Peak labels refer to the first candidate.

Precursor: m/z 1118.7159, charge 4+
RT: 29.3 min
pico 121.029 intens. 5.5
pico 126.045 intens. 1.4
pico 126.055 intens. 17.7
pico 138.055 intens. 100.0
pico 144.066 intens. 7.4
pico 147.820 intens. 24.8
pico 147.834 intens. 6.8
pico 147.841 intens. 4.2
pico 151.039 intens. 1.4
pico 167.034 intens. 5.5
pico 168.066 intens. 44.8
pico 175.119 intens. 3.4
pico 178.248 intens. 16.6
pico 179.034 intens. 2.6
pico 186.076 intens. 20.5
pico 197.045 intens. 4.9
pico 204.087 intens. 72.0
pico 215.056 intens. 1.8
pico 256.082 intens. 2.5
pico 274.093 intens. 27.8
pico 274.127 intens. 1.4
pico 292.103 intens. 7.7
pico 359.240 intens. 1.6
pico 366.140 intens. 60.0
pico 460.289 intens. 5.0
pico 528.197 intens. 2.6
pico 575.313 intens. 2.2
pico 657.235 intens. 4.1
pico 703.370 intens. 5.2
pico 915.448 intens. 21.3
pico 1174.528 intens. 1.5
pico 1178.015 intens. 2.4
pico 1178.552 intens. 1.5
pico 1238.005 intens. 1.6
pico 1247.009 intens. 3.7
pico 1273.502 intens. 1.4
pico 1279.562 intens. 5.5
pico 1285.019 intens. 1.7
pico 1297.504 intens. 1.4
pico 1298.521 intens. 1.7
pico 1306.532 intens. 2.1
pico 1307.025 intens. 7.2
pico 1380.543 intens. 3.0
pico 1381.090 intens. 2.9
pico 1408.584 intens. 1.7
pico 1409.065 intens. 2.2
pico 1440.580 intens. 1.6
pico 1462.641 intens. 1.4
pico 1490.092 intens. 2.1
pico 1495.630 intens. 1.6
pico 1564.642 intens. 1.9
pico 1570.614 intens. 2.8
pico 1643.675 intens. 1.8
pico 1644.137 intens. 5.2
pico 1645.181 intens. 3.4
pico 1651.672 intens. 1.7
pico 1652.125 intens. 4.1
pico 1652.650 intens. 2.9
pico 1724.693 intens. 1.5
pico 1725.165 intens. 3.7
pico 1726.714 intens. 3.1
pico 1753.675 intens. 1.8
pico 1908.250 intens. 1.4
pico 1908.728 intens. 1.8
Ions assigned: -
Suggested sequence: no peptide assigned
Precursor neutral mass: 4470.834 Da

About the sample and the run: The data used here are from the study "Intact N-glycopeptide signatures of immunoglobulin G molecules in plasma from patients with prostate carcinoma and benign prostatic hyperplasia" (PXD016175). The specimen is from Homo sapiens. Recorded for this sample: material: blood plasma, purified IgG; clinical group: prostate carcinoma; extract: HILIC N-glycopeptide enrichment. Proteins were digested with trypsin. The fragmentation method was HCD, and the measurements were made on Orbitrap Fusion Lumos.